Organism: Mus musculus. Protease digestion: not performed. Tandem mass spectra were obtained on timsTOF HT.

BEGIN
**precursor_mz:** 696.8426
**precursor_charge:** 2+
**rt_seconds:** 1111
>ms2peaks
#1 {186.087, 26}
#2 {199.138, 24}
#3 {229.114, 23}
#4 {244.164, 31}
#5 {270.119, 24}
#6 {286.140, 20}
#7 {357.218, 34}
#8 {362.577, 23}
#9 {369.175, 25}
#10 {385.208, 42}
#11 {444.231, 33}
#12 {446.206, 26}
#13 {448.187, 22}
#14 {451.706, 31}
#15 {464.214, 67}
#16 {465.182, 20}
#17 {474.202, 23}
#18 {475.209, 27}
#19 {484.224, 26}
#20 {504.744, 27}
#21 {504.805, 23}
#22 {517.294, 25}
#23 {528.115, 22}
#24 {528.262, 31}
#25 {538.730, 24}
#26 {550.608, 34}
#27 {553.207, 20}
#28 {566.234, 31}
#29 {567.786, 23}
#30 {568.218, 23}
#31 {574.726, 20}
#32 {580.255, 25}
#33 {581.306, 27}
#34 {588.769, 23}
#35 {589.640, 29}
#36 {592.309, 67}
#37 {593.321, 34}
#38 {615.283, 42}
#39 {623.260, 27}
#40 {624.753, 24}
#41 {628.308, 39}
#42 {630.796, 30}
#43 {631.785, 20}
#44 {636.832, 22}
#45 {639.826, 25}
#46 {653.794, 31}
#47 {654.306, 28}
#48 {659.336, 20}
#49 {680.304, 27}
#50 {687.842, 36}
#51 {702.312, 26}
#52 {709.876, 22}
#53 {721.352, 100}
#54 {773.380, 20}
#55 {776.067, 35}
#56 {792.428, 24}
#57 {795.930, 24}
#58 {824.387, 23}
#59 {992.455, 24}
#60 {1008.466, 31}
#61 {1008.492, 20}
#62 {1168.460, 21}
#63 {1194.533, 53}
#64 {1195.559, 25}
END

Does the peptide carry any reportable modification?
No, none.

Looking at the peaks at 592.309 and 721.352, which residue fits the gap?
The difference is 129.043, which corresponds to glutamate (E), residue mass 129.043.

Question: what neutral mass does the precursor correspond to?
It is 1391.671 Da, since (m/z − 1.00728) × 2 gives that value.

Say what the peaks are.
y2-H2O = 186.087 | int. VGE = 286.140 | b4 = 385.208 | y4-H2O = 446.206 | y4 = 464.214 | int. GETW = 474.202 | y8++ = 504.744 | y10-H2O++ = 588.769 | y5 = 592.309 | parent-H2O++ = 687.842 | y6 = 721.352 | y10 = 1194.533

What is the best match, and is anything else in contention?
VVGETWEKPYQG
Confidence in the match: 0.99

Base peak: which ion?
That's y6 at m/z 721.352, in other words the last 6 residues (EKPYQG), charge 1+.

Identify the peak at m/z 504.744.
It is y8++ at m/z 504.744: the last 8 residues (TWEKPYQG), charge 2+.

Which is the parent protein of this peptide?
Fibronectin (Fn1, P11276), residues 197 to 208.